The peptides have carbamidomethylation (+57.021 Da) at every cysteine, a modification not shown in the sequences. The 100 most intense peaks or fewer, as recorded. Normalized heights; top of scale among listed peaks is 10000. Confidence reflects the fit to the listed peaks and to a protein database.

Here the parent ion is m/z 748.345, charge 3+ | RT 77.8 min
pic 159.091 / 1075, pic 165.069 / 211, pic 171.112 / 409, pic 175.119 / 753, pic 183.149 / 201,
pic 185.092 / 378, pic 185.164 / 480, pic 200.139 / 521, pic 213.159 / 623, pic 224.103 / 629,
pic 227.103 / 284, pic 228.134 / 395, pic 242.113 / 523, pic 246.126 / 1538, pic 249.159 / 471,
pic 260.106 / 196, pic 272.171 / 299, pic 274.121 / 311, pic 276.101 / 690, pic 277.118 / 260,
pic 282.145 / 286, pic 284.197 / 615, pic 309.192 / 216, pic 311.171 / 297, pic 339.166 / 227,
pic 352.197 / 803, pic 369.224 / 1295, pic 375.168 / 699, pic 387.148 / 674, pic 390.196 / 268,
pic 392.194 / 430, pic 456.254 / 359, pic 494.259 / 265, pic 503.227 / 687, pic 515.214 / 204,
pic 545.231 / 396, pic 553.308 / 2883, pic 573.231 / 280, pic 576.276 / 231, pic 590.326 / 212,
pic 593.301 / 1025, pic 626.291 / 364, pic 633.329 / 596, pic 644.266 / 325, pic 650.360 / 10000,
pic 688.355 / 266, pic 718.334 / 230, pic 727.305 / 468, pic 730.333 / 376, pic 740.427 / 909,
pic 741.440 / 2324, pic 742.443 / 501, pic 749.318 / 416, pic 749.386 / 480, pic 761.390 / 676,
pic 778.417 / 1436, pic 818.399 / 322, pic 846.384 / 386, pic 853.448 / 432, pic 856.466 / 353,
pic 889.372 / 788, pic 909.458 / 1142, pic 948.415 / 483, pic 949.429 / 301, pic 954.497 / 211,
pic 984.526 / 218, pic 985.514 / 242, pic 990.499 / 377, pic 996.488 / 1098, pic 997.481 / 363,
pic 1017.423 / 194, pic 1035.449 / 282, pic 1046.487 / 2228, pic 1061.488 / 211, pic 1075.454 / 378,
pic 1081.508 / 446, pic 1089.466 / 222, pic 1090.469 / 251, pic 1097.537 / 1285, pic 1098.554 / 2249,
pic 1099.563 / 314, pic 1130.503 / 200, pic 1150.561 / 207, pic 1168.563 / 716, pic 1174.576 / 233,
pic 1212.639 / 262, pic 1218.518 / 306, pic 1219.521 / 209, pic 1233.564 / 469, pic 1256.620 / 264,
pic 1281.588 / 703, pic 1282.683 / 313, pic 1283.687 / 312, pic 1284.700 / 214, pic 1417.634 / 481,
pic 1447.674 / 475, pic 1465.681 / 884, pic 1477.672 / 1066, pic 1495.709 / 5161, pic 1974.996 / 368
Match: NLM[+15.9949]QPSSDWATSMQPPSPPR - 99%
Mods: oxidation on M3 | Intensity explained: 44% | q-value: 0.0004 | Observed mass: 2242.013 Da
Marked peaks:
  159.091 imm. W
  175.119 y1+
  185.092 PS internal
  200.139 a2+
  228.134 b2+
  260.106 MQ internal
  272.171 y2+
  276.101 M[+15.9949]Q internal
  282.145 PPS internal
  311.171 b3-CH4SO+
  352.197 y3-NH3+
  369.224 y3+
  375.168 b3+
  387.148 PSSD internal
  456.254 y4+
  503.227 b4+
  553.308 y5+
  573.231 PSSDW internal
  576.276 y11-NH3++
  633.329 y6-NH3+
  644.266 PSSDWA internal
  650.360 y6+
  761.390 y7-NH3+
  778.417 y7+
  889.372 b8+
  909.458 y8+
  996.488 y9+
  1075.454 b9+
  1097.537 y10+
  1150.561 y11-H2O+

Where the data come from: Recorded for this sample: organism: Cuerna striata; material: spermatostyles (pooled from several males); extract: SDS-PAGE gel slice, in-gel tryptic digest; fraction: gel slice 2. The digestion used trypsin. The instrument in this experiment was Orbitrap Fusion Lumos.